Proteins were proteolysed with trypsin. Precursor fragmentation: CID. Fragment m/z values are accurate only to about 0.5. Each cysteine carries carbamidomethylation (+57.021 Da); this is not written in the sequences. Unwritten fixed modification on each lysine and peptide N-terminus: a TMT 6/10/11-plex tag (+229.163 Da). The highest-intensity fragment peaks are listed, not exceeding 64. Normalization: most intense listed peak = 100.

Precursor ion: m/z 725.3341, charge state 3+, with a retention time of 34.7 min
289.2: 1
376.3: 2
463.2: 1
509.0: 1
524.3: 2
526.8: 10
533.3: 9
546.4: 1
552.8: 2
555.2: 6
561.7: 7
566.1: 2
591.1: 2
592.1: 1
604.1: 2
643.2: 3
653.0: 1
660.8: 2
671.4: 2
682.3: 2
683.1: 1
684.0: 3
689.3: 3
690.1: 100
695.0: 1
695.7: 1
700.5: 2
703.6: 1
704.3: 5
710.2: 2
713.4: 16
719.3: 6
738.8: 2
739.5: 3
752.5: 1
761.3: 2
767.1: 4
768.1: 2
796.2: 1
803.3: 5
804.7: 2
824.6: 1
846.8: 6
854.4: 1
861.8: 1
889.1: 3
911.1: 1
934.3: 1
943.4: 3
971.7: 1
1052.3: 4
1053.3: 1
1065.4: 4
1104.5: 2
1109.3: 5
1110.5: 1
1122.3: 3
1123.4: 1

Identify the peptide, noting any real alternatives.
GGPYGGGNYGPGGSGGSGGYGGR (high, 99%)

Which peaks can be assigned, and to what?
b9++ at 526.8 | y13++ at 533.3 | y14++ at 561.7 | y6+ at 566.1 | b4+ at 604.1 | b13++ at 660.8 | a6+ at 690.1 | b14++ at 704.3 | y8+ at 710.2 | y9+ at 767.1 | y9+ iso1 at 768.1 | b17++ at 804.7 | b8+ at 889.1 | b20++ at 943.4 | b9+ at 1052.3 | b9+ iso1 at 1053.3 | y13+ at 1065.4 | b10+ at 1109.3 | b10+ iso1 at 1110.5 | y14+ at 1122.3 | y14+ iso1 at 1123.4